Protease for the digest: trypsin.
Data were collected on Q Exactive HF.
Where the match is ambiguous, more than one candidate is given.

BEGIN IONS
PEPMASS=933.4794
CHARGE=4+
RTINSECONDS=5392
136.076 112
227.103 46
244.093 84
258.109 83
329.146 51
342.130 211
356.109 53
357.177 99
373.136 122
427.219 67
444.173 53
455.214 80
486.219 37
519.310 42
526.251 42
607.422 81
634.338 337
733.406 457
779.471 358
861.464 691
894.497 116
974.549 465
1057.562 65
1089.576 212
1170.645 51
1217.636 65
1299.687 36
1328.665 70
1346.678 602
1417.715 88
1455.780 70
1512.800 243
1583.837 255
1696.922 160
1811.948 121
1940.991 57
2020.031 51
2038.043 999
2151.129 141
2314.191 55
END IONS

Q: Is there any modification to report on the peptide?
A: Yes, the following: a TMTpro tag on the N-terminus, deamidation on N24 and a TMTpro tag on K28.

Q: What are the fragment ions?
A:
607.422,y(2)
779.471,y(4)
894.497,y(5)
1057.562,y(6)
1170.645,y(7)
1299.687,y(8)
1455.780,y(10)
1512.800,y(11)
1583.837,y(12)
1696.922,y(13)
1811.948,y(14)
1940.991,y(15)
2038.043,y(16)
2151.129,y(17)
2314.191,y(18)
519.310,b(2)
634.338,b(3)
733.406,b(4)
861.464,b(5)
974.549,b(6)
1089.576,b(7)
1217.636,b(8)
1346.678,b(9)
1417.715,b(10)
2020.031,y(16)-H2O
1328.665,b(9)-H2O
227.103,internal PE
244.093,internal DQ
258.109,internal QE
329.146,internal QEA
342.130,internal PED
357.177,internal QID
373.136,internal DQE
444.173,internal DQEA
455.214,internal LPED
486.219,internal IDQE
526.251,internal PEDIA
136.076,immonium Y

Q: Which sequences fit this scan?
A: (+304.21)-DVDVQIDQEAYLPEDIAGGVEIYN(+0.98)GDRK(+304.21)
Reliability: 99%